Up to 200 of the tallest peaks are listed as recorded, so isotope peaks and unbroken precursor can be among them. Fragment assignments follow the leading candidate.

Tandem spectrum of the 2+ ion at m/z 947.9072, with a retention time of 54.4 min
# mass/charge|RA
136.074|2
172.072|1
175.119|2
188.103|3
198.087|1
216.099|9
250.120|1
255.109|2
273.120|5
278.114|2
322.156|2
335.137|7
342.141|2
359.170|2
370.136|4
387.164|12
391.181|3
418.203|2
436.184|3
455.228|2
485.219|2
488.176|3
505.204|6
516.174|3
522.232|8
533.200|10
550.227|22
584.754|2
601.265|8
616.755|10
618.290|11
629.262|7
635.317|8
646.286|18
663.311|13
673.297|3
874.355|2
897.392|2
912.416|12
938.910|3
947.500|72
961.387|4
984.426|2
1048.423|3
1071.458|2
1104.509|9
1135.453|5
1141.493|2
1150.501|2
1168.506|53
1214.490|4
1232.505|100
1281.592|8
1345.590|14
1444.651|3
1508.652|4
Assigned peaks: 136.07 (Imm-Y); 172.07 (internal GN); 175.12 (y1); 188.10 (a2); 198.09 (b2-H2O); 216.10 (b2); 250.12 (internal NY-CO); 255.11 (b3-H2O); 273.12 (b3); 278.11 (internal NY); 322.16 (y2); 335.14 (internal GNY); 359.17 (a4); 370.14 (b4-NH3); 387.16 (b4); 436.18 (internal TGNY); 485.22 (y3); 522.23 (a5); 533.20 (b5-NH3); 550.23 (b5); 584.75 (y10-CH4SO++); 616.76 (y10++); 635.32 (a6); 646.29 (b6-NH3); 663.31 (b6); 673.30 (y11++); 874.36 (y6); 897.39 (y7-CH4SO); 938.91 (p-H2O++); 961.39 (y7); 984.43 (y8-CH4SO); 1048.42 (y8); 1071.46 (y9-CH4SO); 1135.45 (y9); 1168.51 (y10-CH4SO); 1214.49 (y10-H2O); 1232.51 (y10); 1281.59 (y11-CH4SO); 1345.59 (y11); 1444.65 (y12-CH4SO); 1508.65 (y12)
Proposed sequence: NTGNYLPSSSNM(+15.99)QYM(+15.99)R
Est. probability: 0.99
Mass error: +0.7 ppm
Cleavages seen: 12 of 15
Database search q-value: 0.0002
Neutral mass: 1893.800 Da
Order not shown by the fragments: N1-T2, N11-Q13

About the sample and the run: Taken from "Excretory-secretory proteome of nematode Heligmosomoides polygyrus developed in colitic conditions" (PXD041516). Species: Heligmosomoides polygyrus bakeri. Sample details: material: excretory-secretory products; time: L4 stage (6 days post infection). Cleaved with trypsin. The instrument used was LTQ Orbitrap Elite.